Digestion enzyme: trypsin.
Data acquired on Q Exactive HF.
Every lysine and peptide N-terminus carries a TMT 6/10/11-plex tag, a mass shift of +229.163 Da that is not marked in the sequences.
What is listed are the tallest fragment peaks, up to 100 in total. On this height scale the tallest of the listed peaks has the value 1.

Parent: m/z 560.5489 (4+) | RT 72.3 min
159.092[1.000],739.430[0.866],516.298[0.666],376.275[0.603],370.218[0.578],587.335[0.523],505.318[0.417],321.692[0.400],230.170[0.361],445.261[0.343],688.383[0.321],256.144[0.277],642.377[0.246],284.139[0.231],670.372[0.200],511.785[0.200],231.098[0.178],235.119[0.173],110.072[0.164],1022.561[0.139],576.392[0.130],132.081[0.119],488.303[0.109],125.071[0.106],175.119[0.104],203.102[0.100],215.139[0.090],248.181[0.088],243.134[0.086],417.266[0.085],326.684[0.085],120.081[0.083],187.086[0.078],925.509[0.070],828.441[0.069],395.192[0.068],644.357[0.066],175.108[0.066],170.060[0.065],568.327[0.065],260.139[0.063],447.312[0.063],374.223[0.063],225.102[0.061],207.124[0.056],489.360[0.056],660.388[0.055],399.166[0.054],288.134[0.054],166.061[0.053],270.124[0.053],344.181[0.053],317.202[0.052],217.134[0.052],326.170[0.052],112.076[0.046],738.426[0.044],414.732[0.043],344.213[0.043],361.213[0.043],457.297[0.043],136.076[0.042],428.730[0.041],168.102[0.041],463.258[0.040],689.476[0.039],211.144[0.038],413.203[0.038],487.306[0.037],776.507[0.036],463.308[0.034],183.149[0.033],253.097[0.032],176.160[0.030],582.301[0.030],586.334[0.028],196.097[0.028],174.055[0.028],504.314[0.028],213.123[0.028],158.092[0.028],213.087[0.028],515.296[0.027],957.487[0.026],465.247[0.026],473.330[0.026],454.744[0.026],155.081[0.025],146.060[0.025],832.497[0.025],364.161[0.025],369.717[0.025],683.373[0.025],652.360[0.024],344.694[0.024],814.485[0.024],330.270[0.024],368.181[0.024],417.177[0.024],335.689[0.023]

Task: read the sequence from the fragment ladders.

With a charge of 4+, the precursor at m/z 560.5489 amounts to 2238.166 Da as a neutral molecule.

Take water plus a proton (19.018) as the start and read the y series from the C-terminus:
y1 376.275: +357.257 = K(+229.16)
y2 505.318: +129.043 = E
y3 642.377: +137.059 = H
y4 739.430: +97.053 = P
y5 925.509: +186.079 = W
y6 1022.561: +97.052 = P
Remainder from the last y ion to MH+: 1216.61 = a gap, left open

b series, reading in from the N-terminus, initial value a proton (1.007):
b1 317.202: +316.195 = S with the terminal +229.16
b2 374.223: +57.021 = G
b3 445.261: +71.038 = A
b4 516.298: +71.037 = A
b5 587.335: +71.037 = A
b6 688.383: +101.048 = T

Across the two ladders, b 688.383 to the complement of y 1022.561: 529.24 = a gap, left open

Together the steps give SGAAAT{529.24}PWPHEK, with each open stretch written as its mass.

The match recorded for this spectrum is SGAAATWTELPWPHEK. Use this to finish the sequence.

The gap of 529.24 is WTEL, calculated 529.254.
Its calculated mass is 2238.184 Da, and the precursor gives 2238.166.

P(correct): 99%
Peak assignments:
376.275  y1
505.318  y2
642.377  y3
321.692  y3++
739.430  y4
370.218  y4++
925.509  y5
463.258  y5++
1022.561  y6
511.785  y6++
568.327  y7++
683.373  y9++
317.202  b1
374.223  b2
445.261  b3
516.298  b4
587.335  b5
688.383  b6
487.306  y2-H2O
361.213  y4-H2O++
454.744  y5-NH3++
670.372  b6-H2O
417.266  a3
488.303  a4
660.388  a6
183.149  internal-LP-CO
203.102  internal-TE-CO
207.124  internal-PH-CO
211.144  internal-LP
213.087  internal-TE-H2O
215.139  internal-EL-CO
231.098  internal-TE
235.119  internal-PH
243.134  internal-EL
256.144  internal-PW-CO
260.139  internal-TW-CO
270.124  internal-TW-H2O
284.139  internal-PW
288.134  internal-TW
326.170  internal-TEL-H2O
344.181  internal-TEL
364.161  internal-PHE
399.166  internal-WTE-H2O
417.177  internal-WTE
110.072  Imm-H
159.092  Imm-W
230.170  intact tag